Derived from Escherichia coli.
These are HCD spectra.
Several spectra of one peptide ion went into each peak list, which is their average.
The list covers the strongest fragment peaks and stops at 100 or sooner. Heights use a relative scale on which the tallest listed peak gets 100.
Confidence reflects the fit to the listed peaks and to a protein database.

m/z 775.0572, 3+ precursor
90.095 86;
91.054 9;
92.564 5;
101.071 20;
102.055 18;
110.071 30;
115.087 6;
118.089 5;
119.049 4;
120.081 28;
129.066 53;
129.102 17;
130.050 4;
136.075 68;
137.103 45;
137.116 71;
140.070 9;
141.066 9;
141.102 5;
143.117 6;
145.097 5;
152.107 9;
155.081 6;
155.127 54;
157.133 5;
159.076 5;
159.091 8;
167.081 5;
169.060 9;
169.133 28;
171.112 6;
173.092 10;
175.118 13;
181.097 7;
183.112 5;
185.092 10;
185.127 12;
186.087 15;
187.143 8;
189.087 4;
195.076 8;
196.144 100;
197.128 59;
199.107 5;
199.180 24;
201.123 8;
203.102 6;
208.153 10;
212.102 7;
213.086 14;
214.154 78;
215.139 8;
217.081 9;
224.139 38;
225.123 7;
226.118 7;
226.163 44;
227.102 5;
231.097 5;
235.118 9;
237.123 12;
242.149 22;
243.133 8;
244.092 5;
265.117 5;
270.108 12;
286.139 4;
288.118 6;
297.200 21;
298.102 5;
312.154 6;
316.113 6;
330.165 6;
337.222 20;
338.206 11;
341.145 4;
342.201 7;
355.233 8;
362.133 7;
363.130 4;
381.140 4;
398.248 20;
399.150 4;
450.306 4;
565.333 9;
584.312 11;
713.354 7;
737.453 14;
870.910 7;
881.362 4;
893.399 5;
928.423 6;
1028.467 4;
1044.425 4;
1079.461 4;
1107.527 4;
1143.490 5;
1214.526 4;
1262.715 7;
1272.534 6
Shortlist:
1. QILLDTYYGR[+10.0083]DYVEGETAAK[+8.0142]: confident, 99%
PTMs: a heavy SILAC label on R10 and a heavy SILAC label on K20
Theoretical neutral mass: 2322.1499 Da
Explained intensity: 41%
Bond coverage: 10 of 19
From protein: Bifunctional aldehyde-alcohol dehydrogenase AdhE (adhE, P0A9Q7)
Position in protein: 856-875
Annotation:
155.127,y1
226.163,y2
297.200,y3
398.248,y4
584.312,y6
713.354,y7
870.910,y15^2+
928.423,y16^2+
242.149,b2
355.233,b3
137.116,y1-H2O
208.153,y2-H2O
224.139,b2-H2O
225.123,b2-NH3
337.222,b3-H2O
338.206,b3-NH3
450.306,b4-H2O
565.333,b5-H2O
101.071,a1
214.154,a2
270.108,int GET-H2O
286.139,int VEG
288.118,int GET
298.102,int EGE-H2O
312.154,int LDT-H2O
316.113,int EGE
330.165,int LDT
342.201,int LLD
102.055,Imm-E
136.075,Imm-Y